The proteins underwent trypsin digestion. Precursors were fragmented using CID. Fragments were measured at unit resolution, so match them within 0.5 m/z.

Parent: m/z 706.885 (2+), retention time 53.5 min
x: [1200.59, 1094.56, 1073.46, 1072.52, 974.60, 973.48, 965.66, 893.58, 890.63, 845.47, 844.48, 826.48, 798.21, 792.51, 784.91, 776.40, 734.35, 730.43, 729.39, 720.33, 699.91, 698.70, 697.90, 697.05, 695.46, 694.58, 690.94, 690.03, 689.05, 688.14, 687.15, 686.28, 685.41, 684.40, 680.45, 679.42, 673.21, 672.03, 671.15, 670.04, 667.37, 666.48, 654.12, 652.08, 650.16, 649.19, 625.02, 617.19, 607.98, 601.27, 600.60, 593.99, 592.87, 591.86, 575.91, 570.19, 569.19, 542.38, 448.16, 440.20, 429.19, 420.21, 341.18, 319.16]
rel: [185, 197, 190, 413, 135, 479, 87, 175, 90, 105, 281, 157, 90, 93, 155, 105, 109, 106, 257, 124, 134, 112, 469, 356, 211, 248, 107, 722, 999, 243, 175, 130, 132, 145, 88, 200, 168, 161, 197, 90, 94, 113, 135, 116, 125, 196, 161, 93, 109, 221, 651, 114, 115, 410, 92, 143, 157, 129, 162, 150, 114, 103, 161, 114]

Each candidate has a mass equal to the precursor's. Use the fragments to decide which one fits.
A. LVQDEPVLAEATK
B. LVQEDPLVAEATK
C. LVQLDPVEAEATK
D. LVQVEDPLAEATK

The answer is LVQVEDPLAEATK, option D.

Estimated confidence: very high, 99%
Matched peaks:
319.16: y3
341.18: b3
440.20: b4
448.16: y4
569.19: b5
591.86: y11-H2O++
600.60: y11++
684.40: b6
697.90: precursor-H2O++
729.39: y7
730.43: y7 isotope
844.48: y8
845.47: y8 isotope
965.66: b9
973.48: y9
974.60: y9 isotope
1072.52: y10
1073.46: y10 isotope
1094.56: b10
1200.59: y11